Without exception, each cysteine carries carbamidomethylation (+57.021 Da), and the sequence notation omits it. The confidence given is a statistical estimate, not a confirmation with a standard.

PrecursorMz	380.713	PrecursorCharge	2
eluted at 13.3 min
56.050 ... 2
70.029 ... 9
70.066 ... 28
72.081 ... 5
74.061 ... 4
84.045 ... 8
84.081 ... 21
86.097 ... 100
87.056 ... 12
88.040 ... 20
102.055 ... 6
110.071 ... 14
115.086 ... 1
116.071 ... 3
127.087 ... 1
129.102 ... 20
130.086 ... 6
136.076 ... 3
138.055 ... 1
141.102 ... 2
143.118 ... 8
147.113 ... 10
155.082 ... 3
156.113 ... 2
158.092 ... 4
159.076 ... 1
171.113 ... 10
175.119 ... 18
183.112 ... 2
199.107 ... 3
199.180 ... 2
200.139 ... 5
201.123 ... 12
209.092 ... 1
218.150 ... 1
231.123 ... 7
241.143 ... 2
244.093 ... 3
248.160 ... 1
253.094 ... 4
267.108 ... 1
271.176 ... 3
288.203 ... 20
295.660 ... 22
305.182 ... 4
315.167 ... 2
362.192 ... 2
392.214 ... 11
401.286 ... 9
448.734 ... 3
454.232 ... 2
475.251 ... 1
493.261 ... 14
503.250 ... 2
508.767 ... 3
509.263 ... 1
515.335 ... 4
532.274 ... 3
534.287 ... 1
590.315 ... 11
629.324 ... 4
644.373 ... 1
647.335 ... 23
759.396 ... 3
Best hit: LGPTSGTK
ID confidence: high
Mods: none | Calculated monoisotopic mass: 759.4127 Da | Neutral mass: 759.411 Da | Stretches of unproven order: none
Ions assigned: 147.113 y1, 248.160 y2, 305.182 y3, 392.214 y4, 493.261 y5, 590.315 y6, 295.660 y6^2, 647.335 y7, 171.113 b2, 129.102 y1-H2O, 130.086 y1-NH3, 475.251 y5-H2O, 629.324 y7-H2O, 315.167 y7-H2O^2, 143.118 a2, 127.087 internal-GP-CO, 155.082 internal-GP, 159.076 internal-GT, 199.107 internal-PT, 70.066 imm P, 74.061 imm T, 84.081 imm K-NH3, 86.097 imm L/I

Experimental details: The sample was obtained from Mytilus edulis. Experimental condition: material: digestive gland mitochondria; extract: phosphoprotein enrichment; treatment: hypoxia-reoxygenation (10 min anoxia, 15 min reoxygenation). Digestion: trypsin. Spectra were acquired on Q Exactive.